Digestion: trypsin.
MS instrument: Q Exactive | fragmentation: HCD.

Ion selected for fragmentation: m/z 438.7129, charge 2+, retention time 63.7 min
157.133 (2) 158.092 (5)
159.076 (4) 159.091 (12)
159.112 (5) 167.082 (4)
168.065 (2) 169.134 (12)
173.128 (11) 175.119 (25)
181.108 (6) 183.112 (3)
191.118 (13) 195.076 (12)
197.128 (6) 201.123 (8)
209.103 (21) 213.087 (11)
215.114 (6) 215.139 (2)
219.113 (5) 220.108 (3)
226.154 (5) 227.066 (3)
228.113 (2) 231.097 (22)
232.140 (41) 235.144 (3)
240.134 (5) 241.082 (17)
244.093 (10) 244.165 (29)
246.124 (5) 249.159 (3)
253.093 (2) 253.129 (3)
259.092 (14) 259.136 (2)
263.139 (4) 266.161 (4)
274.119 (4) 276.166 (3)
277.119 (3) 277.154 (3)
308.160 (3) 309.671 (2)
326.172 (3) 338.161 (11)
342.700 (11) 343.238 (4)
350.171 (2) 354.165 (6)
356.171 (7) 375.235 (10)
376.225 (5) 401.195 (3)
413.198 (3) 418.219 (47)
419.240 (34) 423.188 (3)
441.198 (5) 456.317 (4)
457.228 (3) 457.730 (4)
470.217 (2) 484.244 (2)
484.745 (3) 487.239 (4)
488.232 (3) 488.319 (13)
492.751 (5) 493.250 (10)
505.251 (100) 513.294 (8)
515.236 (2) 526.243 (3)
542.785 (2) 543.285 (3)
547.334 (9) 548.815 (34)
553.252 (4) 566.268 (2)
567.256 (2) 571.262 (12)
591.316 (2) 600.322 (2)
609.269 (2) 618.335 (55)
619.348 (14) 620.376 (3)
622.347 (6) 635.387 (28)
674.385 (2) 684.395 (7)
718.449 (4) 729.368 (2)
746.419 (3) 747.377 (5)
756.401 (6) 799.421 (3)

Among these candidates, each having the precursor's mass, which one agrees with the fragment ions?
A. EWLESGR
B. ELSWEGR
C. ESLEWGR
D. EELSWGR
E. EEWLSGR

D.

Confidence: 0.99
Peaks accounted for:
m/z 505.251: y4
m/z 618.335: y5
m/z 418.219: y3
m/z 232.140: y2
m/z 175.119: y1
m/z 231.097: a2
m/z 241.082: b2-H2O
m/z 259.092: b2
m/z 159.091: imm W
m/z 173.128: int(LS-CO)
m/z 201.123: int(LS)
m/z 215.114: y2-NH3
m/z 354.165: b3-H2O
m/z 441.198: b4-H2O
m/z 747.377: y6
m/z 246.124: int(SW-CO)
m/z 158.092: y1-NH3
m/z 274.119: int(SW)
m/z 487.239: y4-H2O
m/z 401.195: y3-NH3
m/z 183.112: int(LS-H2O)
m/z 253.129: y4 2+
m/z 600.322: y5-H2O
m/z 729.368: y6-H2O
m/z 309.671: y5 2+